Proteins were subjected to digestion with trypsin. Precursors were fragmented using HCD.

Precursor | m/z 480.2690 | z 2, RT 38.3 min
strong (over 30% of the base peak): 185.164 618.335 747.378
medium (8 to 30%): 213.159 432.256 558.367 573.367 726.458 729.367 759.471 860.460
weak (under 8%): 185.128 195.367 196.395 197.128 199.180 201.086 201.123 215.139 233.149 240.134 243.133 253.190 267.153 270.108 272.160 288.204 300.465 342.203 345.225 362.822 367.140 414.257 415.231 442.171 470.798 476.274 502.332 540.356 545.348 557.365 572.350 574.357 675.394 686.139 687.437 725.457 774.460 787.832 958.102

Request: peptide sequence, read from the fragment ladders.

Since the precursor at m/z 480.2690 has charge 2+, its neutral mass is 958.523 Da.

The y series goes from the C-terminus, and its starting value is water plus a proton (19.018):
y2 288.204: +269.186 = a gap that may be L/I + R (this step gives no order)
y3 345.225: +57.021 = G
y4 432.256: +87.031 = S
y5 618.335: +186.079 = W
y6 747.378: +129.043 = E
y7 860.460: +113.082 = L/I
From the end of the y ladder to the whole peptide (MH+): 99.07 = V

b ladder (N-terminus first), start = proton (1.007):
b2 213.159: +212.152 = a gap that may be L/I + V (this step gives no order)
b3 342.203: +129.044 = E

Putting the steps together: VLEWSG(269.186 Da). This is not a full sequence. L is written for L/I.

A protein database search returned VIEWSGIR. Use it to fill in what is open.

IR weighs 269.185, for the gap of 269.186.
Its calculated mass is 958.524 Da, and the precursor gives 958.523.

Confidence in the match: very strong, 99%
Fragment matches:
| m/z | ion |
|---|---|
| 185.16 | a2 |
| 213.16 | b2 |
| 215.14 | internal IE-CO |
| 243.13 | internal IE |
| 288.20 | y2 |
| 342.20 | b3 |
| 345.23 | y3 |
| 415.23 | y4-NH3 |
| 432.26 | y4 |
| 618.34 | y5 |
| 729.37 | y6-H2O |
| 747.38 | y6 |
| 860.46 | y7 |